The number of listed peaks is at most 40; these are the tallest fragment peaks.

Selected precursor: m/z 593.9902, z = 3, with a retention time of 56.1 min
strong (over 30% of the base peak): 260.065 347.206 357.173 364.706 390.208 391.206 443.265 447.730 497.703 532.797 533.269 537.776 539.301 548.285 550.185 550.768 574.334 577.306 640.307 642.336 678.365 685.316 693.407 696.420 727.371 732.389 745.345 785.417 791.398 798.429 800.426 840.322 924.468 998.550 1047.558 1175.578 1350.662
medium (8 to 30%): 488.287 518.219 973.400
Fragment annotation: 390.21 is y4 | 574.33 is y6 | 364.71 is y8^2+ | 1175.58 is y12 | 798.43 is y16^2+
Peptide matches:
#1 AIIGIHNSVM[Oxidation]GPALGGTR (confidence 90%)
PTMs: oxidation on M10
Elemental formula: C76H130N24O23S
Calculated mass: 1778.9461 Da
Precursor error: +1.5 ppm
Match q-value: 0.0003

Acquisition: Sample origin: Flavobacterium johnsoniae. Conditions of this sample: medium: CYE medium. Proteins were proteolysed with trypsin. Which instrument? timsTOF Pro.